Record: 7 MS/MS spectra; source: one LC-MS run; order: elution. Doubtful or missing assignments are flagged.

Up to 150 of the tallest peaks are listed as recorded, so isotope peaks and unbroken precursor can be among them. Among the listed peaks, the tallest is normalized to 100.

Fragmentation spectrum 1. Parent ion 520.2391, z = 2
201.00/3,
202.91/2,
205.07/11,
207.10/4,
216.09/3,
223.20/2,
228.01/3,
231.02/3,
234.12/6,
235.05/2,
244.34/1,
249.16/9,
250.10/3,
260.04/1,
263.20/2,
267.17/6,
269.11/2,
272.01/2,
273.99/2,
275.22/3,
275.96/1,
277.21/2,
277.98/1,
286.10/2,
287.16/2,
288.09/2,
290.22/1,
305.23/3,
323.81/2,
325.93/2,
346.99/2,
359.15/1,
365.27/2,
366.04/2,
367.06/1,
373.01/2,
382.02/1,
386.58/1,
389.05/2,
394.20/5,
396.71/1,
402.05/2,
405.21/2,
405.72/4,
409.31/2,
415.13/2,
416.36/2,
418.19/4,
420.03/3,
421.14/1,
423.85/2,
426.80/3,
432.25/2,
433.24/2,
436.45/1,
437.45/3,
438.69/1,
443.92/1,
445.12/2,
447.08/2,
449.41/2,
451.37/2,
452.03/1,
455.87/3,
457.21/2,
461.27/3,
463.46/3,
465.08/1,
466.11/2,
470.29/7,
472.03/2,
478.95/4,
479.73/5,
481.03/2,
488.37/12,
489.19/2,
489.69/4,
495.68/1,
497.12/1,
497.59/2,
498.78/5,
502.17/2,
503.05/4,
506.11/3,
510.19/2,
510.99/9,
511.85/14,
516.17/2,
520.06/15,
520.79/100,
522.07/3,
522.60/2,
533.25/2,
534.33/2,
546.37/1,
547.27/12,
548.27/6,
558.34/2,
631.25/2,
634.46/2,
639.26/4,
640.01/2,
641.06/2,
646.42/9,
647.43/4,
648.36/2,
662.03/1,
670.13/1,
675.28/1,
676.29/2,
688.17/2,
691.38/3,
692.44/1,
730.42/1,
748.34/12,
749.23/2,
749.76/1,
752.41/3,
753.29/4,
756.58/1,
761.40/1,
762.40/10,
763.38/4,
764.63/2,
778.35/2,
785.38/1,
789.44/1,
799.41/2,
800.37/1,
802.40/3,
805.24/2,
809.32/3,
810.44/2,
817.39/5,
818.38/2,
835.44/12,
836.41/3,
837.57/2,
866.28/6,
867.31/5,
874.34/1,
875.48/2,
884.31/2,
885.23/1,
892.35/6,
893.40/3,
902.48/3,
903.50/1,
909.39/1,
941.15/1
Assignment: unidentified
Precursor neutral mass: 1038.464 Da

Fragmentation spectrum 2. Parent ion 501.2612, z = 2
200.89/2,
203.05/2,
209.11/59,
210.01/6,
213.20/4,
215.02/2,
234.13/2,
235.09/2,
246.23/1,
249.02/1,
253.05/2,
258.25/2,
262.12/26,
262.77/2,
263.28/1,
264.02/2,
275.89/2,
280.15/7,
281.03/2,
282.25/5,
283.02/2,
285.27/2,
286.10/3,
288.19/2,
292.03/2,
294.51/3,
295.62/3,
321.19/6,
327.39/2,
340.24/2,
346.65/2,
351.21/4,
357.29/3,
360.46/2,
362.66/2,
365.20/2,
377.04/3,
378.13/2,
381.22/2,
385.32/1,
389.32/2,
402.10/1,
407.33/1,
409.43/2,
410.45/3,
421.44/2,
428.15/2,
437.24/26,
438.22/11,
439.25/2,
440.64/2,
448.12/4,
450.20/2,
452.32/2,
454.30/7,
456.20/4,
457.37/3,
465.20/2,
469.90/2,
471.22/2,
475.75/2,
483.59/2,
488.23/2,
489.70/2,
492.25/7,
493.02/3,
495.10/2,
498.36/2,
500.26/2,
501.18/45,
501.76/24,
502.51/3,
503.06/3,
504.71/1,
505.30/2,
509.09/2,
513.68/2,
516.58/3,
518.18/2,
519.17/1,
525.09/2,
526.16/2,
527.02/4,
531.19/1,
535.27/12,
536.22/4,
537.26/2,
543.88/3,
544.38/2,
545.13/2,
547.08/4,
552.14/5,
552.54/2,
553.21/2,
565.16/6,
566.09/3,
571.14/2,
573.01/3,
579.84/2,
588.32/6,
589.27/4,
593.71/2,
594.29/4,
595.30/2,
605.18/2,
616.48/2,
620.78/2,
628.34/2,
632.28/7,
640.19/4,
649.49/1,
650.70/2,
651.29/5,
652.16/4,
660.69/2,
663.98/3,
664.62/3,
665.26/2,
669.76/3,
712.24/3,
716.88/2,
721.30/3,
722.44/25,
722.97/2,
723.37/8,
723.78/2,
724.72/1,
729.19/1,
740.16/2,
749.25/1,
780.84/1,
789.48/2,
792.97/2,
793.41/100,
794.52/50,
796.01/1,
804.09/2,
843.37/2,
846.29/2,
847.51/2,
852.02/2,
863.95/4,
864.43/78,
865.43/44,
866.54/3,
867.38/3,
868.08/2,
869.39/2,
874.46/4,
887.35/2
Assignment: no confident match
Precursor neutral mass: 1000.508 Da

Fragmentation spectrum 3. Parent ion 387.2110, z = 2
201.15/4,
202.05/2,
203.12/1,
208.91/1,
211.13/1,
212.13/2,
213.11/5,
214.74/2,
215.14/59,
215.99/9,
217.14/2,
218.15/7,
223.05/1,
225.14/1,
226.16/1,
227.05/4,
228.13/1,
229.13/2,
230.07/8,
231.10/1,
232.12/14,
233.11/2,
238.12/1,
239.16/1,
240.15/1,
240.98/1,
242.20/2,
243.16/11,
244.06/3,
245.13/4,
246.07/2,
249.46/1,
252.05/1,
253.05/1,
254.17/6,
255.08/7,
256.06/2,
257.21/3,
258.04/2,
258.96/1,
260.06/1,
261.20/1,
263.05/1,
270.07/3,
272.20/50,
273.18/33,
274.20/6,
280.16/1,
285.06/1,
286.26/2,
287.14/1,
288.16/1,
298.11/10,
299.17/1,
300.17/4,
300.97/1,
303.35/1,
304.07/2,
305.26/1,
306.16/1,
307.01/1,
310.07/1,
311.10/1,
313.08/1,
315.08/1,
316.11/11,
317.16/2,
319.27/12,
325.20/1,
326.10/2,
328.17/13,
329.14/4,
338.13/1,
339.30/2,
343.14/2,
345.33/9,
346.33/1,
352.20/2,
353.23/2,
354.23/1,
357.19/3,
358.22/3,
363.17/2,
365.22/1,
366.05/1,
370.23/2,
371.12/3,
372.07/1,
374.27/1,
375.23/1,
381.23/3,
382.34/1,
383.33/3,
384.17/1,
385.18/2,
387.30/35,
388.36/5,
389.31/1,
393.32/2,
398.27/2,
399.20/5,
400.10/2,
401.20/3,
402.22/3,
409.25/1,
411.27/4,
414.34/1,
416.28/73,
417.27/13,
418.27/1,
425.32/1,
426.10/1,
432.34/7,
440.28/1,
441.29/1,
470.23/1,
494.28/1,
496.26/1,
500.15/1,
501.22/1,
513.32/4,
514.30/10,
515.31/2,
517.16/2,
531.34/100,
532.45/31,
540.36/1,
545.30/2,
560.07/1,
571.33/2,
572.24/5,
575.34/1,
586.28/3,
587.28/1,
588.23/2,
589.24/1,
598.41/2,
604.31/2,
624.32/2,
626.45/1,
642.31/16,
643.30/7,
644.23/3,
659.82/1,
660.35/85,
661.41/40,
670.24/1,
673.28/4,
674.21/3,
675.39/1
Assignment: IEDALGR (likely)
Precursor neutral mass: 772.407 Da
What each peak is:
215.14,a2
232.12,y2
243.16,b2
328.17,y3-NH3
345.33,y3
358.22,b3
411.27,b4-H2O
416.28,y4
417.27,y4 M+1
513.32,y5-H2O
514.30,y5-NH3 or a5
531.34,y5
532.45,y5 M+1
642.31,y6-H2O
660.35,y6
661.41,y6 M+1

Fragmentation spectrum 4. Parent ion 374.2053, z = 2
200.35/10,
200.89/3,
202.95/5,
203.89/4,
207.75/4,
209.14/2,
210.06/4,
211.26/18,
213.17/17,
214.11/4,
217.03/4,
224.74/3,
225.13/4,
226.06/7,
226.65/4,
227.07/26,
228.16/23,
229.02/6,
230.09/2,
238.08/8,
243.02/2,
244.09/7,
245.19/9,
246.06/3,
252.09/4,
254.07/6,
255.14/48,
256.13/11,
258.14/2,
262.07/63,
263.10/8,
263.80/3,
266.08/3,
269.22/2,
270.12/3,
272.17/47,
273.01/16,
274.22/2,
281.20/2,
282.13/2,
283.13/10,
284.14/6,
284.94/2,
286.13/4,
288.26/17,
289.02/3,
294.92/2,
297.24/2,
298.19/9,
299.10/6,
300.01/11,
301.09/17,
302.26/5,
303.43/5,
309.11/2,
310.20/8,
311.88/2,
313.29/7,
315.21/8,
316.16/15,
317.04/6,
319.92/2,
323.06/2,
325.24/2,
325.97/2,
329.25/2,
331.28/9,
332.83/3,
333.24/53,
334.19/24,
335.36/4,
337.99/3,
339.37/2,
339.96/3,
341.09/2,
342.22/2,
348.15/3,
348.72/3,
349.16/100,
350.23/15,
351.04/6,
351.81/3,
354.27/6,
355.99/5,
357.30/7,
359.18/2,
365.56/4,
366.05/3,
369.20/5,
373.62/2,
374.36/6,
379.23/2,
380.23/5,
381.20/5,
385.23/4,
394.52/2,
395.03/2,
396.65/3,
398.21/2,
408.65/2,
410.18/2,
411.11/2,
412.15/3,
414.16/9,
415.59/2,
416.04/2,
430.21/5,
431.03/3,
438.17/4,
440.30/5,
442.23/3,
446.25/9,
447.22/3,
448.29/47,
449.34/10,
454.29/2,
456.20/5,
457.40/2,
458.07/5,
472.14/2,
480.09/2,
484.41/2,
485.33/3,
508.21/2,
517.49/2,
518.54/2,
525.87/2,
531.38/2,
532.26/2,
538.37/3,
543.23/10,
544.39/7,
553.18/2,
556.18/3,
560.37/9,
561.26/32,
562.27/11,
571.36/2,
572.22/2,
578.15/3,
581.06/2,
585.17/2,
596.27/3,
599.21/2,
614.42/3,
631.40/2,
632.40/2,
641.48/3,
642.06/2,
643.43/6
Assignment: unknown
Precursor neutral mass: 746.396 Da

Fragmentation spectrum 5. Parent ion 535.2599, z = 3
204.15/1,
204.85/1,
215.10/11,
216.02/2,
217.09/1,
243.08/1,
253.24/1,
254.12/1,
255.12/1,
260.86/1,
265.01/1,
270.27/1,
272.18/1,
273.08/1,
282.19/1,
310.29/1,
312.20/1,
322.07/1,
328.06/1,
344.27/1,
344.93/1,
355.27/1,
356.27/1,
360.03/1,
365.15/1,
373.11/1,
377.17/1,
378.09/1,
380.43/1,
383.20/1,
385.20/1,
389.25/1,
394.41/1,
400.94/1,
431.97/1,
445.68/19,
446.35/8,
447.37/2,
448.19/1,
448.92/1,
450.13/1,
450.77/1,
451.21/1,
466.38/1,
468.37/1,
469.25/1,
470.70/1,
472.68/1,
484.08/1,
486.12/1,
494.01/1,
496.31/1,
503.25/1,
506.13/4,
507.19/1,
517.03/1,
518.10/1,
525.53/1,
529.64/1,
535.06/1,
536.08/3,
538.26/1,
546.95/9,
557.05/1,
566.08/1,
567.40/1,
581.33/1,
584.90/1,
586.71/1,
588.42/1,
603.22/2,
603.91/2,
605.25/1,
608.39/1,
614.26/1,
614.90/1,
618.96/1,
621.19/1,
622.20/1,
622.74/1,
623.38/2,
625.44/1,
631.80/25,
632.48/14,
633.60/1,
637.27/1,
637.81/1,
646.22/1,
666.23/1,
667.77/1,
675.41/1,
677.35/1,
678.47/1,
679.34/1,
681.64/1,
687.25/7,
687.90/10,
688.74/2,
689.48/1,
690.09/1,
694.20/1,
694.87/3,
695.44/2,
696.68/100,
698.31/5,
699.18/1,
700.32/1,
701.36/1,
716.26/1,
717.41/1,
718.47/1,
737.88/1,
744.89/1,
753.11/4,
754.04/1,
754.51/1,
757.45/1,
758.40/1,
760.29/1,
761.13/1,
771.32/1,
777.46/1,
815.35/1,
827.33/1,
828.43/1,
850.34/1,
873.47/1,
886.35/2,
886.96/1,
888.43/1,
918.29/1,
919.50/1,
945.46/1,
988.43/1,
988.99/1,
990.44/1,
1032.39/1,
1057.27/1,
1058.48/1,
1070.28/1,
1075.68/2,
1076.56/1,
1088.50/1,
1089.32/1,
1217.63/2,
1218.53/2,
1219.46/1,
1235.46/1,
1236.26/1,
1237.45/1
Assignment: unknown
Precursor neutral mass: 1602.758 Da

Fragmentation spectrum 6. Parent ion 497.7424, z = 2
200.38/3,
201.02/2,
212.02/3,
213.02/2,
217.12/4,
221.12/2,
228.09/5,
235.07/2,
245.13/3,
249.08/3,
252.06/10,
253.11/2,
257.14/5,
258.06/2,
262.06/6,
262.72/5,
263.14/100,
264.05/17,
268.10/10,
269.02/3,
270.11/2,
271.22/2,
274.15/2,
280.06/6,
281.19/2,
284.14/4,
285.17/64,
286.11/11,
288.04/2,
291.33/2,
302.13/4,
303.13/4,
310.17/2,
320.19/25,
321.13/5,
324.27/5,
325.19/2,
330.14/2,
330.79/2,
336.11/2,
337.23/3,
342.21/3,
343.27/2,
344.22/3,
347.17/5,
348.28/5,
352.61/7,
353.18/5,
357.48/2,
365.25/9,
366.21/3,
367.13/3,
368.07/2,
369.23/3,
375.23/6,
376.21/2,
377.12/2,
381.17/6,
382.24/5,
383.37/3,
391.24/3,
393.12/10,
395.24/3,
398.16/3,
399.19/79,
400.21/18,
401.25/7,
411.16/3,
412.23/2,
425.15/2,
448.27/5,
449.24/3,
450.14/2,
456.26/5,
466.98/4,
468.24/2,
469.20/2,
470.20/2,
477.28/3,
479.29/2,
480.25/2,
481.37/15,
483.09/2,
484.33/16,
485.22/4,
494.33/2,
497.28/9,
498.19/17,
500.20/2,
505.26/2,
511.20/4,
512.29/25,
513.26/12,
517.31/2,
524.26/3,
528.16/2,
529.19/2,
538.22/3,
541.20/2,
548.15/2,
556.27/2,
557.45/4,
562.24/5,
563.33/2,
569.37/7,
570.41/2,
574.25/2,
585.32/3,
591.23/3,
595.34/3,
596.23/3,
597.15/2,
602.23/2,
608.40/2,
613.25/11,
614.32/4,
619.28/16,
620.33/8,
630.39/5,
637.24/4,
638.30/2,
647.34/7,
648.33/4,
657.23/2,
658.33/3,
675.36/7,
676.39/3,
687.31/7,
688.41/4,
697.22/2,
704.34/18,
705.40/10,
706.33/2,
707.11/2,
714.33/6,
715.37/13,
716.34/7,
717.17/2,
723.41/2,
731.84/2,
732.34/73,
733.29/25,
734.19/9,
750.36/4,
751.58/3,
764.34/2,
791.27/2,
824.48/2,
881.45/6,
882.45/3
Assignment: unidentified
Precursor neutral mass: 993.470 Da

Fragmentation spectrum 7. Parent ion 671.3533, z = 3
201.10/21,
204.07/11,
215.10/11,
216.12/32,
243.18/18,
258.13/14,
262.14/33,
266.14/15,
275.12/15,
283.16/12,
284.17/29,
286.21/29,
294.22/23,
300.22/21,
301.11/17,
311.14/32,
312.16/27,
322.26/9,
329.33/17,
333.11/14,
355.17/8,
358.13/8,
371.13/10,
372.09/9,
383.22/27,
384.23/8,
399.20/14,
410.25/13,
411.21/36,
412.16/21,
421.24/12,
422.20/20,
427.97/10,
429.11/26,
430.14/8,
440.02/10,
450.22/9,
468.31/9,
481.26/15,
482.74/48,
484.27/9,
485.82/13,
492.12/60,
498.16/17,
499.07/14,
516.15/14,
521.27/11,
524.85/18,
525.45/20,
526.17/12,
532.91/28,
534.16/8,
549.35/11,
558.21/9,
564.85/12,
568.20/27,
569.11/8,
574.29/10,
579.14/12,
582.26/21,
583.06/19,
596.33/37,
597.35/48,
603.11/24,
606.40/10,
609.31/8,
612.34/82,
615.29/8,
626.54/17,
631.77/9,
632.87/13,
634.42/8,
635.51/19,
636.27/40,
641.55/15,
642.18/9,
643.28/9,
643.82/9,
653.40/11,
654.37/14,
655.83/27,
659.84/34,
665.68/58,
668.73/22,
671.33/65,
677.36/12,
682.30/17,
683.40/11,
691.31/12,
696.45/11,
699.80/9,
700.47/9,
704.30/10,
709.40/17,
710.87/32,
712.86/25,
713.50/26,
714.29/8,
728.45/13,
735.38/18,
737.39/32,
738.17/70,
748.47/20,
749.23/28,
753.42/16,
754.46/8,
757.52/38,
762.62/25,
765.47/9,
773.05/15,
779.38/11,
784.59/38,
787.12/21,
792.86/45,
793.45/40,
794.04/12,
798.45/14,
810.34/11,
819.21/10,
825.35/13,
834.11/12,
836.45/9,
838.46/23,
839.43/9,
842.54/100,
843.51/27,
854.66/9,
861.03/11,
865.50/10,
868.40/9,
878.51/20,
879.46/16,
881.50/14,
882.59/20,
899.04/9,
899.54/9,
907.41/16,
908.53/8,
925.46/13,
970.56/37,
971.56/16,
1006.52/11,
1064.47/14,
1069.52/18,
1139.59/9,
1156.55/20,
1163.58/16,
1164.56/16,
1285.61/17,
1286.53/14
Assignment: no reliable match
Precursor neutral mass: 2011.038 Da

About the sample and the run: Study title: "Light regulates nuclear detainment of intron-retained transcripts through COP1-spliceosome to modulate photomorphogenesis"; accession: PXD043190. The sample was prepared from Arabidopsis thaliana. Sample conditions: genotype: DCS5 overexpression (YFP tag); treatment: immunoprecipitation bait DCS5 (YFP tag). Digestion of the proteins employed trypsin. Spectra were recorded on Orbitrap Fusion using HCD fragmentation. Low-resolution MS/MS; allow 0.5 m/z on fragment masses.